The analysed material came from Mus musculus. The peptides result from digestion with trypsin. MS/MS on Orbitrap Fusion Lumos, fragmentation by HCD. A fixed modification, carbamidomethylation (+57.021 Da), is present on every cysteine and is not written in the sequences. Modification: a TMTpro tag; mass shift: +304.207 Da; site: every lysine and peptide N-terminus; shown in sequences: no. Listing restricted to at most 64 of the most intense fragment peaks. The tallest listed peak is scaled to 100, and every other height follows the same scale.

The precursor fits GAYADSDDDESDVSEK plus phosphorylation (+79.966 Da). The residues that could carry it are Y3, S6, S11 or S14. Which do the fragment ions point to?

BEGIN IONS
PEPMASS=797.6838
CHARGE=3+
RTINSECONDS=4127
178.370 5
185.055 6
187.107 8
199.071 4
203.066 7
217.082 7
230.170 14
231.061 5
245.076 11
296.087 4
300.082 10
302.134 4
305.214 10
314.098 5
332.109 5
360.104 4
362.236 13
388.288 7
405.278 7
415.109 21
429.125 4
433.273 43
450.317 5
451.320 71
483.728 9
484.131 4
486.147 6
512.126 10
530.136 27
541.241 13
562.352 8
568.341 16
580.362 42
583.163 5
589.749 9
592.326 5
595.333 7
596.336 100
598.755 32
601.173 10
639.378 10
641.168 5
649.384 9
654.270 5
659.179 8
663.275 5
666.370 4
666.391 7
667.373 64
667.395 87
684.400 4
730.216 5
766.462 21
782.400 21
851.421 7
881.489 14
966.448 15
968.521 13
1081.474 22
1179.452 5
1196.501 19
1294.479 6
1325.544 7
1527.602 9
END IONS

The site that agrees with b3 at 596.336, b4 at 667.373 and b5 at 782.400 is S6 and not Y3. Checked against y6 at 968.521, b8 at 1179.452 and b9 at 1294.479: S6 fits, no fit for S11. Putting the modification on S6 matches y3 at 667.395, y4 at 766.462 and y5 at 881.489; putting it on S14 does not. Position of the modification: S6. Written out: GAYADS[Phospho]DDDESDVSEK.

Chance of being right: 99%
Peak labels: int. SD-H2O at 185.055, int. VS at 187.107, int. ES-H2O at 199.071, int. SD at 203.066, int. ES at 217.082, int. DD at 231.061, int. DE at 245.076, int. SDV at 302.134, tag ion at 305.214, int. DES-H2O at 314.098, int. DES at 332.109, int. DDE at 360.104, b1 at 362.236, a2 at 405.278, b2 at 433.273, y1 at 451.320, y2-H2O at 562.352, a3 at 568.341, y2 at 580.362, b3 at 596.336, a4 at 639.378, y3-H2O at 649.384, b4 at 667.373, y3 at 667.395, y4 at 766.462, b5 at 782.400, b6-H3PO4 at 851.421, y5 at 881.489, b7-H3PO4 at 966.448, y6 at 968.521, b8-H3PO4 at 1081.474, b8 at 1179.452, b9-H3PO4 at 1196.501, b9 at 1294.479, b10-H3PO4 at 1325.544, b12-H3PO4 at 1527.602